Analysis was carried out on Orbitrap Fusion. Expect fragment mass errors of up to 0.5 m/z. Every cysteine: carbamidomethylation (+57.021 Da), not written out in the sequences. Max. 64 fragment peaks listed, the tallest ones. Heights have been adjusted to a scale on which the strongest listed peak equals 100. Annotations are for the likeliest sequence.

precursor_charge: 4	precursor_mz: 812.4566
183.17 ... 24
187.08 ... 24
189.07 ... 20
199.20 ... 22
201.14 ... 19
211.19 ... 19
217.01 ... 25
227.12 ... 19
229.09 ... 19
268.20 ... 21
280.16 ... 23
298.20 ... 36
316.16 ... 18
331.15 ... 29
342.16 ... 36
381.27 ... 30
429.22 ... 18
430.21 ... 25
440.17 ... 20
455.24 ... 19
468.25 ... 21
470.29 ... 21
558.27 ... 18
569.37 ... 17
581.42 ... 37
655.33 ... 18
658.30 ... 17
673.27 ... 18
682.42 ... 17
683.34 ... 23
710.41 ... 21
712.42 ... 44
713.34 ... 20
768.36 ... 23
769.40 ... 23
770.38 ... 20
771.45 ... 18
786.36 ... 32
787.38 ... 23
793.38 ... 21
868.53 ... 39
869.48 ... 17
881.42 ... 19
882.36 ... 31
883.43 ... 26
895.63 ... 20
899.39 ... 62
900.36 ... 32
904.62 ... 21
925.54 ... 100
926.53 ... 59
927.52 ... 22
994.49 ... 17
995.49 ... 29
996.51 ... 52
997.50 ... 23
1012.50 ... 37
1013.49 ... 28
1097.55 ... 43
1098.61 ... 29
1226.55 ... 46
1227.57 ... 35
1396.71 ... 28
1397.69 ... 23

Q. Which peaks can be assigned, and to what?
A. 189.07 (a2+) | 217.01 (b2+) | 268.20 (y2+) | 331.15 (b3+) | 381.27 (y3+) | 430.21 (b4+) | 558.27 (b5+) | 581.42 (y5+) | 655.33 (b6-H2O+) | 673.27 (b6+) | 712.42 (y6+) | 713.34 (y6+ iso1) | 768.36 (b7-H2O+) | 769.40 (b7-NH3+ or b14++) | 786.36 (b7+) | 793.38 (y7-H2O+) | 868.53 (y8+) | 881.42 (b8-H2O+) | 882.36 (b8-NH3+) | 899.39 (b8+) | 900.36 (b8+ iso1) | 925.54 (y9+) | 926.53 (y9+ iso1) | 994.49 (b9-H2O+) | 995.49 (b9-NH3+) | 996.51 (y10+) | 997.50 (y10+ iso1) | 1012.50 (b9+) | 1013.49 (b9+ iso1) | 1097.55 (y11+) | 1098.61 (y11+ iso1) | 1226.55 (y12+) | 1227.57 (y12+ iso1) | 1396.71 (y14+) | 1397.69 (y14+ iso1)

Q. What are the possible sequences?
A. {"SENVQDLLLLDVTPLSLGIETAGGVMTVLIK[Label:13C(6)15N(2)]": 0.99}

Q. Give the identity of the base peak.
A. The identity of the m/z 925.54 peak is y9+: the last 9 residues (GGVMTVLIK), charge 1+.

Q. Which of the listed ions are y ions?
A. y2, y3, y5, y6, y8, y9, y10, y11, y12 and y14.

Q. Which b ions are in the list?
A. b2, b3, b4, b5, b6, b7, b8 and b9.

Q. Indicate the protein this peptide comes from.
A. Heat shock cognate 71 kDa protein (HSPA8, P11142), residues 385 to 415.